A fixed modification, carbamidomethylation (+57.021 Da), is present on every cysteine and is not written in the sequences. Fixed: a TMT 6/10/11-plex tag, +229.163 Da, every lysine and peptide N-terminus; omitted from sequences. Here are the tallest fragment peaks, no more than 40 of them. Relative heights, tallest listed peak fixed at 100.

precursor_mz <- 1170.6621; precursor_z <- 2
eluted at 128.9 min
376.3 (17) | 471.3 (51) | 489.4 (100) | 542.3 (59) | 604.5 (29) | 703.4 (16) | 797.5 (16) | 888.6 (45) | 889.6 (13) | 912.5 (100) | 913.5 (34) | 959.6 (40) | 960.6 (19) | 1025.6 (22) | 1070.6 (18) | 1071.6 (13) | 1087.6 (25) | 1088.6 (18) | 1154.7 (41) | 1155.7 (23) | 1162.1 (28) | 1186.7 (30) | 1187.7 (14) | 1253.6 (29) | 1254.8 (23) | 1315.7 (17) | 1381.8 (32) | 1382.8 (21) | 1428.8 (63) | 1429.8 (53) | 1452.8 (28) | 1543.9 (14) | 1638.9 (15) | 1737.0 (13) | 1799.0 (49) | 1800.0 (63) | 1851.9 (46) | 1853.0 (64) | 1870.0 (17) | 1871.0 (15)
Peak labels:
376.3 y1
489.4 y2
604.5 y3
703.4 y4
888.6 y6
959.6 y7
1087.6 y8
1186.7 y9
1315.7 y10
1428.8 y11
1543.9 y12
1799.0 y15
1870.0 y16
471.3 b2
542.3 b3
797.5 b6
912.5 b7
1025.6 b8
1154.7 b9
1253.6 b10
1381.8 b11
1452.8 b12
1737.0 b15
1851.9 b16
1070.6 y8-NH3
889.6 y6 13C
913.5 b7 13C
960.6 y7 13C
1071.6 y8-NH3 13C
1088.6 y8 13C
1155.7 b9 13C
1187.7 y9 13C
1254.8 b10 13C
1382.8 b11 13C
1429.8 y11 13C
1800.0 y15 13C
1871.0 y16 13C
Proposed peptide: IQAPSADLEVQAGQVDLK
Estimated probability: 0.99
Runners-up: none
Formula: C97[13C]8H176N24[15N]2O33
Calculated monoisotopic mass: 2339.3102 Da
Mass error: -0.2 ppm
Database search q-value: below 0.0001
Species: Homo sapiens
Neutral mass: 2339.310 Da
Order taken from the database: I1-Q2, P4-A6, G13-Q14

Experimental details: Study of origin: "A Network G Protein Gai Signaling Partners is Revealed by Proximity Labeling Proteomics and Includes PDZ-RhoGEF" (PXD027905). Taxon: Homo sapiens. Protease for the digest: trypsin. Instrument: Orbitrap Fusion, CID. Fragments were measured at unit resolution, so match them within 0.5 m/z.